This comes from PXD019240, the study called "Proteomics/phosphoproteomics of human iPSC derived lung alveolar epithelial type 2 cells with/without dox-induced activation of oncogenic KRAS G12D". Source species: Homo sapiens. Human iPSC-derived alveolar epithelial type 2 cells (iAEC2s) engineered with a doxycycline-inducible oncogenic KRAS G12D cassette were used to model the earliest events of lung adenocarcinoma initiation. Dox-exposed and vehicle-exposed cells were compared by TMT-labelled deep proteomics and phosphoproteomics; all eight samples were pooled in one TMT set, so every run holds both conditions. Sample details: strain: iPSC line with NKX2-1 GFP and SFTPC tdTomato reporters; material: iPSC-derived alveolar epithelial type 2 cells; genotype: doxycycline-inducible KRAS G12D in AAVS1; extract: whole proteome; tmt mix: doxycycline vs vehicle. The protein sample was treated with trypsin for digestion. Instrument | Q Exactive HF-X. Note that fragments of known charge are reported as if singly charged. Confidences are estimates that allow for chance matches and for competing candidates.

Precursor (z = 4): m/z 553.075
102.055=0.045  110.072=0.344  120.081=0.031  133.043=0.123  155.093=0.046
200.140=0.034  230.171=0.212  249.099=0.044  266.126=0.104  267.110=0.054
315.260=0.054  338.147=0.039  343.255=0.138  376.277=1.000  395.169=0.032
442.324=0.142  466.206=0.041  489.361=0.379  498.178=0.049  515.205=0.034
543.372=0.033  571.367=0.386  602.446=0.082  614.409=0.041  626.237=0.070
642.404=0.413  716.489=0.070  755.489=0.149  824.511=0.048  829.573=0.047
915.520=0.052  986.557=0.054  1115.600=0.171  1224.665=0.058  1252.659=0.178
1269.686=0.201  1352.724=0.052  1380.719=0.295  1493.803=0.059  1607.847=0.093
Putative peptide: [TMT6plex]-LVEALC[Carbamidomethyl]AEHQINLIK[TMT6plex]
Est. probability: 0.99
Modifications: a TMT 6/10/11-plex tag on the N-terminus, carbamidomethylation on C6 and a TMT 6/10/11-plex tag on K15 | Molecular formula: C93[13C]8H171N23[15N]2O27S | Calculated mass: 2208.2706 Da | Bonds covered: 14 of 14 | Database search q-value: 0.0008 | From protein: Small ribosomal subunit protein eS12 (RPS12, P25398) | Species: Homo sapiens | Precursor neutral mass: 2208.271 Da | Order taken from the database: none
Marked peaks: 102.055 is imm(E) | 110.072 is imm(H) | 133.043 is imm(C(cam)) | 230.171 is whole tag | 249.099 is int(EH-H2O) | 266.126 is int(HQ) | 267.110 is int(EH) | 315.260 is a1 | 338.147 is int(AEH) | 343.255 is b1 | 376.277 is y1 | 395.169 is int(EHQ) | 442.324 is b2 | 466.206 is int(AEHQ) | 489.361 is y2 | 498.178 is int(C[Carbamidomethyl]AEH) | 543.372 is a3 | 571.367 is b3 | 602.446 is y3 | 614.409 is a4 | 642.404 is b4 | 716.489 is y4 | 755.489 is b5 | 829.573 is y5 | 915.520 is b6 | 986.557 is b7 | 1115.600 is b8 | 1224.665 is a9 | 1252.659 is b9 | 1352.724 is a10 | 1380.719 is b10 | 1493.803 is b11 | 1607.847 is b12